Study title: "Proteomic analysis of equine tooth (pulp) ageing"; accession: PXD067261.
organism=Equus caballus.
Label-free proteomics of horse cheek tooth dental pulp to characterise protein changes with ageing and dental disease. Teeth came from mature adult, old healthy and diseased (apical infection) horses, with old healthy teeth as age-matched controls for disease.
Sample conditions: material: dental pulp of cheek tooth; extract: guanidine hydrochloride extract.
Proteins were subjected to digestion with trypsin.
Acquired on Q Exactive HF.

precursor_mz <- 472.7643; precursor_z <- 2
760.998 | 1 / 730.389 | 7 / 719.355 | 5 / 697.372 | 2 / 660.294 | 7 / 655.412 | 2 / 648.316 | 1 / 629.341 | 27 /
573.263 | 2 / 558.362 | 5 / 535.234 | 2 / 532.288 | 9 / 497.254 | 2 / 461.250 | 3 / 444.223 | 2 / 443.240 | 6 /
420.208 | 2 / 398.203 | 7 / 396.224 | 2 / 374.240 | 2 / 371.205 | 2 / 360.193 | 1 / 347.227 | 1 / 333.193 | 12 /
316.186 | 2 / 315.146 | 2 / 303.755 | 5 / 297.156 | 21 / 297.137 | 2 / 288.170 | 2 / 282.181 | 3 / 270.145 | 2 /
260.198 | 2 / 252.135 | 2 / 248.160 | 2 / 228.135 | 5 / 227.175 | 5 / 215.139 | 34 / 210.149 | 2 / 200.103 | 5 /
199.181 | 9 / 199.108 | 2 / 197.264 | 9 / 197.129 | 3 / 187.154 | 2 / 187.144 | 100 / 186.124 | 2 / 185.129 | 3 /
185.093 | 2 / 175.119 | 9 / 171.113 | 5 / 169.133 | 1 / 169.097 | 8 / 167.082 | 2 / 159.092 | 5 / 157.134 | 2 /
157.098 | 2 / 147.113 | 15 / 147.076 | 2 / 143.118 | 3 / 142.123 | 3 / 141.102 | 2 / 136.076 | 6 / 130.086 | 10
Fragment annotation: 130.09: y1-NH3 | 141.10: int(PA-CO) | 147.11: y1 | 159.09: imm. W | 169.10: int(PA) | 171.11: int(TP-CO) | 187.14: a2 | 197.13: b2-H2O | 199.11: int(TP) | 200.10: int(AQ) | 215.14: b2 | 252.14: int(TPA-H2O) | 270.15: int(TPA) | 297.16: int(PAQ) | 315.15: int(QW) | 316.19: b3 | 333.19: y2 | 398.20: int(TPAQ) | 443.24: y3-H2O | 444.22: y3-NH3 | 461.25: y3 | 532.29: y4 | 629.34: y5 | 730.39: y6
Best candidate: TLTPAQWK (confident, 99%)
Formula: C44H69N11O12
Bonds covered: 6 of 7
Neutral mass: 943.514 Da
Specificity: one end was not made by the enzyme
Residues whose order the peaks leave open: T1-L2